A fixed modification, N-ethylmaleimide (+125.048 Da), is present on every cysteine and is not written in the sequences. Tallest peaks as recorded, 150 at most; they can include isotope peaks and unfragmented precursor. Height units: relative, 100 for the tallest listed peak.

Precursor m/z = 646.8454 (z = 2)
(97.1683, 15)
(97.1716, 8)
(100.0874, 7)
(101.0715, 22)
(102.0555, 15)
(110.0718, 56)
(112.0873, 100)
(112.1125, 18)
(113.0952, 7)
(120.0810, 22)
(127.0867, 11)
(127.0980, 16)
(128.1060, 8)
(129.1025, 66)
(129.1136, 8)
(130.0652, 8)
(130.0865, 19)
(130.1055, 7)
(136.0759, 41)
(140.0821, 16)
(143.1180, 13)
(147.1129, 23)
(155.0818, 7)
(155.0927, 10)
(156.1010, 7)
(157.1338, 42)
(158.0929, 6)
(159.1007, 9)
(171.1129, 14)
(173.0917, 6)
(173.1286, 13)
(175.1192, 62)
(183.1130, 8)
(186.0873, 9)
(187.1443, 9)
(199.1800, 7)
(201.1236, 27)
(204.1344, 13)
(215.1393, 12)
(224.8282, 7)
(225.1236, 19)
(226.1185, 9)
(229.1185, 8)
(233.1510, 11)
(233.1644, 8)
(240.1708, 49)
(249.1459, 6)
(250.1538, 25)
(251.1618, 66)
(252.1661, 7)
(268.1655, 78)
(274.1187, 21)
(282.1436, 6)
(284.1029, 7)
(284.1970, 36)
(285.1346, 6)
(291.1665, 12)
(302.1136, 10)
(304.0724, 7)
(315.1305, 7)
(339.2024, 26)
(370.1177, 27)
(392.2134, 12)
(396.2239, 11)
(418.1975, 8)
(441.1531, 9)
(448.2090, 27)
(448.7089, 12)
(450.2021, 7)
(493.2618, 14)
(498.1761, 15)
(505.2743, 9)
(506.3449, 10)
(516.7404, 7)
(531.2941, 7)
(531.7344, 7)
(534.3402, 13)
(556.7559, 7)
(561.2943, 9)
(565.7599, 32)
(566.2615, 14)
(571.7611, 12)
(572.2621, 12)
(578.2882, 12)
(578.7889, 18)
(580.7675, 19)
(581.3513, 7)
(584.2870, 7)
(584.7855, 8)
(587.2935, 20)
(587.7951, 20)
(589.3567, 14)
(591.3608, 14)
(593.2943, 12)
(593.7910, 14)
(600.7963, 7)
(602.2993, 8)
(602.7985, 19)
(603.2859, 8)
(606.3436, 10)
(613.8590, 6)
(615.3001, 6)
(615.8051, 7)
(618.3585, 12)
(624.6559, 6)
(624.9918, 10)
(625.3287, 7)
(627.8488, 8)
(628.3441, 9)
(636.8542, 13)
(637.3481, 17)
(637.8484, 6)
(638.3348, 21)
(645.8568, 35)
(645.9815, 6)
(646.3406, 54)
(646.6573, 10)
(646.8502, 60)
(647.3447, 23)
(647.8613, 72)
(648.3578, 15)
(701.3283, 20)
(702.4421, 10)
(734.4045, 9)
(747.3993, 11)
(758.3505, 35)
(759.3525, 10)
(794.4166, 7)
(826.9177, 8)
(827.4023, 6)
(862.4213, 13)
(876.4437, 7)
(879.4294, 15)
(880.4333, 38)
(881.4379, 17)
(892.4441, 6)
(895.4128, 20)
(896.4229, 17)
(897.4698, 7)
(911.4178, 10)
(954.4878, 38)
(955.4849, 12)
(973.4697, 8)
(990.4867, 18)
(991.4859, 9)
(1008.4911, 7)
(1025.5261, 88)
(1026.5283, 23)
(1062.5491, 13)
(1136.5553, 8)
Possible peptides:
1) (+26)-LQAGYQLTTSGK (90%)
PTMs: an acetaldehyde adduct on the N-terminus | Error: -0.7 ppm | Matched intensity: 30% | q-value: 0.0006 | Organism: Drosophila melanogaster
Peak assignments:
y10 1025.5261
b2 268.1655
y1-H2O 129.1025
precursor^2 646.8502
a2 240.1708
immonium Y 136.0759
y8-NH3 880.4333
y9 954.4878
b3 339.2024
b2-H2O 250.1538
y10 isotope 1026.5283
y1 147.1129
immonium Q 101.0715
precursor-NH3^2 638.3348
y1-NH3 130.0865
a1 112.1125
y8-NH3 isotope 881.4379
y5 493.2618
y2 204.1344
y4 392.2134
y3 291.1665
y9 isotope 955.4849
b4 396.2239
y6 606.3436
y7 734.4045
y11-NH3 1136.5553
y10-NH3 1008.4911
y8 897.4698

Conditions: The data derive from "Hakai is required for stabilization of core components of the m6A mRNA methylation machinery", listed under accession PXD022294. Material from Drosophila melanogaster was analysed. Experimental condition: strain: S2R+; material: cells; genotype: control knockdown (lacZ dsRNA). Proteolytic enzyme: trypsin. The instrument was Q Exactive Plus, and the fragmentation method was HCD.